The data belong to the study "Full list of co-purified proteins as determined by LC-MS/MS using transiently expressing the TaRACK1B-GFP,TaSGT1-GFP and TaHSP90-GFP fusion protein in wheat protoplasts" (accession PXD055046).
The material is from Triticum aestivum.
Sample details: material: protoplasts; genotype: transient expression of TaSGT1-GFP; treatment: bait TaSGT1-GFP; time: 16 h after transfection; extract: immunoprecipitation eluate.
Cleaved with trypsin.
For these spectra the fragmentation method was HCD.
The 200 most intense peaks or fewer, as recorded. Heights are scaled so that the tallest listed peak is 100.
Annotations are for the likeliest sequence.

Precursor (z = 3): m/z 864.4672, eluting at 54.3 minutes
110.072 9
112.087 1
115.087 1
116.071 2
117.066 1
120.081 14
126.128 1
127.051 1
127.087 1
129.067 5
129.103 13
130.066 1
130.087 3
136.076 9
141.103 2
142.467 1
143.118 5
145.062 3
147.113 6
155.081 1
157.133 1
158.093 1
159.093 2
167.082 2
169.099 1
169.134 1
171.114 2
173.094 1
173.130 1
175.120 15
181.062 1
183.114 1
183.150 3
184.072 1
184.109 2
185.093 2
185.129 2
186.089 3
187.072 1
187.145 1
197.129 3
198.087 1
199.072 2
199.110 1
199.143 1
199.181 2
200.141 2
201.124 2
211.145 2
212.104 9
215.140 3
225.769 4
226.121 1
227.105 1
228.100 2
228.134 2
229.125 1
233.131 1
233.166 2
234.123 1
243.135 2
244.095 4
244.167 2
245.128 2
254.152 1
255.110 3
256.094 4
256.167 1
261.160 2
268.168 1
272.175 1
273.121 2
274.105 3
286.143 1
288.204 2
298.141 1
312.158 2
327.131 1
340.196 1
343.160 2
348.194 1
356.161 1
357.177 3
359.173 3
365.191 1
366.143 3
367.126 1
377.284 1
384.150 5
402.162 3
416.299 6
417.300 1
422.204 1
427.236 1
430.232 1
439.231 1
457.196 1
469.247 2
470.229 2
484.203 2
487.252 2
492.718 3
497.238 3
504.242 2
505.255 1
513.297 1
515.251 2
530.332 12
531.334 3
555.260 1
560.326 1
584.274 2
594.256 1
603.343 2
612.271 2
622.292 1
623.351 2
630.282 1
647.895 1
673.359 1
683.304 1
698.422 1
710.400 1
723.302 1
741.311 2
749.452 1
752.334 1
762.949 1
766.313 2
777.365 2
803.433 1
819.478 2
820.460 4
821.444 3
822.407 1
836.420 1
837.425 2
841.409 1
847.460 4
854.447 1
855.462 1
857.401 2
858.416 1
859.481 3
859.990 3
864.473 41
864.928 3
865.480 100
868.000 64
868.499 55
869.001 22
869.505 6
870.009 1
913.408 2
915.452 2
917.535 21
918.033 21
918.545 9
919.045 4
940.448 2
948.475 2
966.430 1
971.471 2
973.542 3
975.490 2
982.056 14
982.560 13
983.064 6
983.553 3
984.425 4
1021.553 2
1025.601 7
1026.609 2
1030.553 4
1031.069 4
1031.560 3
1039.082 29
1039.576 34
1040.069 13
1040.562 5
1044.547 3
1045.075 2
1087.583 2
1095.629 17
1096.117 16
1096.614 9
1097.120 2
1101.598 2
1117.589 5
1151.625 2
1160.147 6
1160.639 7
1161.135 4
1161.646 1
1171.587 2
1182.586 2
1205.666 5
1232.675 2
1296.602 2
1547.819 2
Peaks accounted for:
m/z 175.12: y1
m/z 530.33: y4
m/z 1025.60: y9
m/z 513.30: y9^2
m/z 647.90: y11^2
m/z 698.42: y12^2
m/z 819.48: y14^2
m/z 868.00: y15^2
m/z 917.54: y16^2
m/z 982.06: y17^2
m/z 1039.08: y18^2
m/z 1095.63: y19^2
m/z 1160.15: y20^2
m/z 129.07: b2
m/z 186.09: b3
m/z 273.12: b4
m/z 402.16: b5
m/z 515.25: b6
m/z 857.40: b9
m/z 859.48: y15-NH3^2
m/z 973.54: y17-NH3^2
m/z 1030.55: y18-NH3^2
m/z 1151.63: y20-NH3^2
m/z 255.11: b4-H2O
m/z 384.15: b5-H2O
m/z 497.24: b6-H2O
m/z 612.27: b7-NH3
m/z 741.31: b8-NH3
m/z 158.09: a3
m/z 245.13: a4
m/z 487.25: a6
m/z 864.47: precursor^3
m/z 117.07: internal-GS-CO
m/z 127.05: internal-GS-H2O
m/z 143.12: internal-VA-CO
m/z 145.06: internal-GS
m/z 157.13: internal-AL-CO
m/z 169.13: internal-VP-CO
m/z 171.11: internal-VA
m/z 184.11: internal-PN-CO
m/z 185.13: internal-AL
m/z 187.15: internal-TL-CO
m/z 197.13: internal-VP
m/z 200.14: internal-LN-CO
m/z 212.10: internal-PN
m/z 215.14: internal-TL
m/z 228.13: internal-LN
m/z 243.14: internal-EL
m/z 244.10: internal-NE
m/z 256.09: internal-GSE-H2O
m/z 268.17: internal-PVA
m/z 274.11: internal-GSE
m/z 343.16: internal-NEV
m/z 357.18: internal-ELN
m/z 439.23: internal-VPNQ
m/z 710.40: internal-PNQTLR
m/z 112.09: immonium R-NH3
m/z 531.33: y4 13C
m/z 868.50: y15^2 13C
m/z 869.00: y15^2 13C2
m/z 869.51: y15^2 13C3
m/z 918.03: y16^2 13C
m/z 982.56: y17^2 13C
m/z 983.06: y17^2 13C2
m/z 1026.61: y9 13C
m/z 1039.58: y18^2 13C
m/z 1040.07: y18^2 13C2
m/z 1040.56: y18^2 13C3
m/z 1160.64: y20^2 13C
m/z 1161.14: y20^2 13C2
m/z 1161.65: y20^2 13C3
Peptide candidates:
1) GAGSELNEVPNQTLRPVALDLIER, probability 99%
PTMs: none
Error: +3.2 ppm
Explained intensity: 57%
Bonds covered: 14 of 23
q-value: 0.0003
Precursor neutral mass: 2590.380 Da